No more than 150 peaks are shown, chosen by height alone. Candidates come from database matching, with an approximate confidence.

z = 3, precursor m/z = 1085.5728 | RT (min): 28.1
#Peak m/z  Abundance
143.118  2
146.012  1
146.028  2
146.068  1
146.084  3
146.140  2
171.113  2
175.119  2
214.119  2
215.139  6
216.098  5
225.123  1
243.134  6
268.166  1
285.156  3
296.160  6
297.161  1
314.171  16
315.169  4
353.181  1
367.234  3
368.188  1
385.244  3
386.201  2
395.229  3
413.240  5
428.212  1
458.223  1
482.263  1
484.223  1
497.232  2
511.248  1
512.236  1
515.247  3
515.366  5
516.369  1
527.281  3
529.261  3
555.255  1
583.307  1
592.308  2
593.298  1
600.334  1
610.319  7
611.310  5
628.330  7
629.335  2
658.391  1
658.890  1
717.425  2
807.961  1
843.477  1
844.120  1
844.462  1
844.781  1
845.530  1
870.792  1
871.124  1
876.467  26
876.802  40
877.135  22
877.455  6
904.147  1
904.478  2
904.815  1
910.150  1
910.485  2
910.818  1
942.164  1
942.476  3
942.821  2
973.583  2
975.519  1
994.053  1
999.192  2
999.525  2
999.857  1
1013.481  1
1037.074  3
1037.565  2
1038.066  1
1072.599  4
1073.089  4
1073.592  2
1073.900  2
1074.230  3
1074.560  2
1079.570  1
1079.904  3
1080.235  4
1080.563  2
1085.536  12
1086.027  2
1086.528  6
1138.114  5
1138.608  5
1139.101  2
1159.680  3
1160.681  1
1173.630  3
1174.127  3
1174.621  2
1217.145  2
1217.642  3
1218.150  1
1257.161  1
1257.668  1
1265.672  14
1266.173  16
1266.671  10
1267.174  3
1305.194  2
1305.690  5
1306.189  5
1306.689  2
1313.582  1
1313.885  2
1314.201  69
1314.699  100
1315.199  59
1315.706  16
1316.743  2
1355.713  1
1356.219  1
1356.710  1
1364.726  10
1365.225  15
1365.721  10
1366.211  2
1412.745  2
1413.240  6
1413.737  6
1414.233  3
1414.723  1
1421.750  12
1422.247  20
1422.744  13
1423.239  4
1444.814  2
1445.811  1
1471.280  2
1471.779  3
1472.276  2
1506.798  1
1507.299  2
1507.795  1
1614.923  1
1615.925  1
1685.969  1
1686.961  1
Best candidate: EIAVNTPPSAMASSNVAGLEGVSVQKSDKIVR (98%)
Matched intensity: 75%
Cleavages seen: 21 of 31
Protein match: Hyalurononglucosaminidase (Amuc_0052, B2ULA9)
Position in protein: 714-745
Neutral mass: 3253.697 Da
Order not shown by the fragments: E1-I2, S13-V16, G18-L19, G21-V22, S23-V24, S27-D28, K29-V31
Matched peaks: 143.118: int AV-CO, 171.113: int AV, 175.119: y1, 214.119: int VN, 215.139: a2, 216.098: int NT, 225.123: b2-H2O, 243.134: b2, 285.156: int AVN, 296.160: b3-H2O, 297.161: b3-H2O iso1, 314.171: b3, 315.169: int VNT, 353.181: int PPSA, 385.244: a4, 395.229: b4-H2O, 413.240: b4, 484.223: int PPSAM, 515.366: y4, 516.369: y4 iso1, 527.281: b5, 600.334: a6, 610.319: b6-H2O, 611.310: b6-NH3, 628.330: b6, 629.335: b6 iso1, 658.391: y12++, 658.890: y12++ iso1, 717.425: y6, 807.961: y15++, 843.477: y16++, 845.530: y7, 973.583: y8, 1037.074: y20++, 1072.599: y21++, 1079.570: prec-H2O+++, 1079.904: prec-NH3+++, 1080.235: prec-NH3+++ iso1, 1080.563: prec-NH3+++ iso2, 1138.114: y22++, 1138.608: y22++ iso1, 1139.101: y22++ iso2, 1159.680: y10, 1160.681: y10 iso1, 1173.630: y23++, 1174.127: y23++ iso1, 1174.621: y23++ iso2, 1217.145: y24++, 1217.642: y24++ iso1, 1218.150: y24++ iso2, 1257.161: y25-NH3++, 1257.668: y25-NH3++ iso1, 1265.672: y25++, 1266.173: y25++ iso1, 1266.671: y25++ iso2, 1267.174: y25++ iso3, 1305.194: y26-H2O++, 1305.690: y26-NH3++, 1306.189: y26-NH3++ iso1, 1306.689: y26-NH3++ iso2, 1314.201: y26++, 1314.699: y26++ iso1, 1315.199: y26++ iso2, 1315.706: y26++ iso3, 1355.713: y27-H2O++, 1356.219: y27-H2O++ iso1, 1356.710: y27-H2O++ iso2, 1364.726: y27++, 1365.225: y27++ iso1, 1365.721: y27++ iso2, 1366.211: y27++ iso3, 1412.745: y28-H2O++, 1413.240: y28-NH3++, 1413.737: y28-NH3++ iso1, 1414.233: y28-NH3++ iso2, 1414.723: y28-NH3++ iso3, 1421.750: y28++, 1422.247: y28++ iso1, 1422.744: y28++ iso2, 1423.239: y28++ iso3, 1444.814: y13, 1445.811: y13 iso1, 1471.280: y29++, 1471.779: y29++ iso1, 1472.276: y29++ iso2, 1506.798: y30++, 1507.299: y30++ iso1, 1507.795: y30++ iso2, 1614.923: y15, 1615.925: y15 iso1, 1685.969: y16, 1686.961: y16 iso1

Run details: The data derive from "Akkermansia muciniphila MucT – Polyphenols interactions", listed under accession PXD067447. Sample origin: Akkermansia muciniphila ATCC BAA-835. Sample details: strain: MucT (ATCC BAA-835); material: cells; medium: basal medium; treatment: vehicle control; time: 12 h. The proteins were cleaved with trypsin. Instrument: Orbitrap Exploris 480; fragmentation: HCD.